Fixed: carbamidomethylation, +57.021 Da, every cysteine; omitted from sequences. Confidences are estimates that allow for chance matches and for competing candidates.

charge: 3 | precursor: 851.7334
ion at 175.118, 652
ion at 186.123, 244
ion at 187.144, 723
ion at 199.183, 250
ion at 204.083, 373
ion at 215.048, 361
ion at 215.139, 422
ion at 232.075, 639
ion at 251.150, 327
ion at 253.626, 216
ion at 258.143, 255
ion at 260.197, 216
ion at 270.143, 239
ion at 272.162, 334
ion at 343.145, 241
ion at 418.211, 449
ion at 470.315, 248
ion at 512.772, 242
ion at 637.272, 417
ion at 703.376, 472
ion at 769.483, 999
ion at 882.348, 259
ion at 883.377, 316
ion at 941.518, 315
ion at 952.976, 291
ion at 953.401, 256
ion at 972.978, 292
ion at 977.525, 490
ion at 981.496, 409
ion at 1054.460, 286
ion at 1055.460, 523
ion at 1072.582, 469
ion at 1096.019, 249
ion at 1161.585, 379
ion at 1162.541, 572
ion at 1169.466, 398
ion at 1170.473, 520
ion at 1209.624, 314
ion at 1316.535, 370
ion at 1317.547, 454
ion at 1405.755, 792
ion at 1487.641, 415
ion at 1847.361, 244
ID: ACCSLGGEQGQPVHMGDPELLGIK
Est. probability: 90%
Other contenders: none
PTMs: only the fixed ones
Calculated monoisotopic mass: 2552.1822 Da
Precursor mass error: -1.5 ppm
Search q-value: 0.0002
Protein: D-glutamate cyclase, mitochondrial (DGLUCY, Q7Z3D6)
Location: 180-203
Protein's organism: Homo sapiens
Peak identities:
  204.08 a2
  232.08 b2
  258.14 internal SLG
  260.20 y2
  637.27 internal PVHMGD
  703.38 y13^2
  769.48 y7
  941.52 y9
  952.98 y18^2
  972.98 y19-NH3^2
  981.50 y19^2
  1072.58 y10
  1161.59 y22^2
  1209.62 y11
  1405.76 y13

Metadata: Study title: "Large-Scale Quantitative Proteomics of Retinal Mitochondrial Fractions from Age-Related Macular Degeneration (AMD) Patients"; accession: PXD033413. The analysed material came from Homo sapiens. Digestion protease: trypsin. The mass spectrometer used for acquisition was Orbitrap Fusion Lumos.